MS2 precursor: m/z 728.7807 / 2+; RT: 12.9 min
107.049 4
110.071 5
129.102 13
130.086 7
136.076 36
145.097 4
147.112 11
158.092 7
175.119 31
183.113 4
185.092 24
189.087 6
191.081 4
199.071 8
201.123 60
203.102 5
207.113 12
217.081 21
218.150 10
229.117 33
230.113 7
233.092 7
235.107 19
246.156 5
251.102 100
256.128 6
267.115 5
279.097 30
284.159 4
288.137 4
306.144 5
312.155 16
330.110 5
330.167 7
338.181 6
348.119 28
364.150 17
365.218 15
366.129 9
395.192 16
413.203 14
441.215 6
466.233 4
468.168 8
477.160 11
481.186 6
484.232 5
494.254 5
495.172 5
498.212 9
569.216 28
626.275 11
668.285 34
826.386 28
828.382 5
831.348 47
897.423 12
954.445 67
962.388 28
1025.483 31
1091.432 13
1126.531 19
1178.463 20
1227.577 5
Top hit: DYSEMYVTC[Cysteinyl]AR, 0.90
Modified residues: cysteinylation on C9
Precursor error: -0.0 ppm
Protein: Regucalcin (Rgn, Q64374)
Observed mass: 1455.547 Da
Order not shown by the fragments: D1-Y2
What each peak is: 175.12 y1, 246.16 y2, 468.17 y3, 569.22 y4, 668.29 y5, 831.35 y6, 962.39 y7, 1091.43 y8, 1178.46 y9, 279.10 b2, 366.13 b3, 495.17 b4, 158.09 y1-NH3, 348.12 b3-H2O, 477.16 b4-H2O, 251.10 a2, 183.11 internal-VT-H2O, 189.09 internal-SE-CO, 199.07 internal-SE-H2O, 201.12 internal-VT, 217.08 internal-SE, 136.08 immonium Y

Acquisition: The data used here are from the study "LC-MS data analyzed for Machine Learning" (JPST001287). Sample from Mus musculus. The peptides come from proteins digested with trypsin. MS used: Q Exactive.